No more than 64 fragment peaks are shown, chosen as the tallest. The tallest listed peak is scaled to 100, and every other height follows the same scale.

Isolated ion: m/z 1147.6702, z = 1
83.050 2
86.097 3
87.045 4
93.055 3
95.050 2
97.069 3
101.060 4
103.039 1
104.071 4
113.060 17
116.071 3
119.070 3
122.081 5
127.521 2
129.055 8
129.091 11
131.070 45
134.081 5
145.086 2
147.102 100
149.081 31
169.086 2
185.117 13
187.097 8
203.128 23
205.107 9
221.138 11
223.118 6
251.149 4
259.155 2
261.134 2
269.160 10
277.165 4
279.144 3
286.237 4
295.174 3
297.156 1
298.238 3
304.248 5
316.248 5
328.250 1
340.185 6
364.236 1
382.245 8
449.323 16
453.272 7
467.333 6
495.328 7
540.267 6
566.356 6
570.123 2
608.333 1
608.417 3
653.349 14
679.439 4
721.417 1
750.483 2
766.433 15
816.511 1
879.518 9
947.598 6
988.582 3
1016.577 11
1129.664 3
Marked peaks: 269.16 y2 +HL; 382.25 y3 +L; 495.33 y4 +I; 608.42 y5 +I; 947.60 y8 +PLE; 540.27 b5; 653.35 b6 +I; 766.43 b7 +I; 879.52 b8 +L; 1016.58 b9 +H; 251.15 y2-H2O; 364.24 y3-H2O; 988.58 a9; 1129.66 p-H2O; 86.10 immonium L/I
Leading candidate: AEPLEIILHL (0.99)
PTMs: none; Chemical formula: C54H90N12O15; Theoretical neutral mass: 1146.6649 Da; Share of listed intensity explained: 20%; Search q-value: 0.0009; Protein match: NHP2-like protein 1 (SNU13, P55769); Neutral mass: 1146.663 Da; Order taken from the database: A1-E2, P3-E5

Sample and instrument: The sample was obtained from Homo sapiens. Sample conditions: strain: HMy2.C1R transfected with HLA-B*40:02; material: B lymphoblastoid cells; extract: HLA class I-bound peptides (W6/32 immunoaffinity, acid elution). There was no protease digestion in this experiment. Precursors were fragmented using HCD; instrument: Q Exactive.